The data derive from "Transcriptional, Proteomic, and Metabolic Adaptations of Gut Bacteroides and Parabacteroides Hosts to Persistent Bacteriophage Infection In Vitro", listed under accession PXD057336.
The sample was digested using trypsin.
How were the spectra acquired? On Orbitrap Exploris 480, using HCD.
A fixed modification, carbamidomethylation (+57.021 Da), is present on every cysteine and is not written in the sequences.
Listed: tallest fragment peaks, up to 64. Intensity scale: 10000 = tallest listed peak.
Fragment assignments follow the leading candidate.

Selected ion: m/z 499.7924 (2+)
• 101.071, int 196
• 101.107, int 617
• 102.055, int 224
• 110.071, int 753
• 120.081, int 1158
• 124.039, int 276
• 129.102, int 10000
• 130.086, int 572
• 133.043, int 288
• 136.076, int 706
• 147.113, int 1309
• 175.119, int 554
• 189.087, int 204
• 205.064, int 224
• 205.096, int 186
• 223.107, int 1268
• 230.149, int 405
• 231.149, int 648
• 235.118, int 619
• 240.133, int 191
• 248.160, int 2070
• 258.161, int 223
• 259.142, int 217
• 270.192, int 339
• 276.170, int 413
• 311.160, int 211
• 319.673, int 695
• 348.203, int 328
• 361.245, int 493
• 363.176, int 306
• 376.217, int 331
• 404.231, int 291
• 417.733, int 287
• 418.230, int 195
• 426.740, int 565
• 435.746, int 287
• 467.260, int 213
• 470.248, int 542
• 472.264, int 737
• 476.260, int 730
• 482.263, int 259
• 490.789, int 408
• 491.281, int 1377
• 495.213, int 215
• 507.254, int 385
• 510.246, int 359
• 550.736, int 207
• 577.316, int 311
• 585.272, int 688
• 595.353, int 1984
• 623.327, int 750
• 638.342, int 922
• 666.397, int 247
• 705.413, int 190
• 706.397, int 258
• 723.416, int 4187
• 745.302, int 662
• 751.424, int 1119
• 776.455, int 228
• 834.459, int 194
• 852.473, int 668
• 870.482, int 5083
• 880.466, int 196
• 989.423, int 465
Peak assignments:
147.113 → y1+
248.160 → y2+
361.245 → y3+
595.353 → y5+
666.397 → y6+
723.416 → y7+
870.482 → y8+
435.746 → y8++
276.170 → b2+
404.231 → b4+
638.342 → b6+
319.673 → b6++
751.424 → b7+
376.217 → b7++
852.473 → b8+
426.740 → b8++
129.102 → y1-H2O+
130.086 → y1-NH3+
230.149 → y2-H2O+
258.161 → b2-H2O+
259.142 → b2-NH3+
311.160 → b6-NH3++
834.459 → b8-H2O+
417.733 → b8-H2O++
418.230 → b8-NH3++
101.107 → a1+
490.789 → parent-H2O++
491.281 → parent-NH3++
205.096 → FG internal
235.118 → PH internal
348.203 → PHI internal
363.176 → GAPH internal
110.071 → imm(H)
120.081 → imm(F)
Ranking:
- KFGAPHITK [99%]
Theoretical neutral mass: 997.5709 Da
Intensity explained: 76%
Cleavages seen: 7 of 8
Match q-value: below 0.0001
Residues the ladder does not order: P5-H6
Probably co-isolated: SYKQPFCDGTHR [z=3] - y1+ 175.119, y4+ 470.248, b4+ 507.254, y5+ 585.272, y6+ 745.302, y8+ 989.423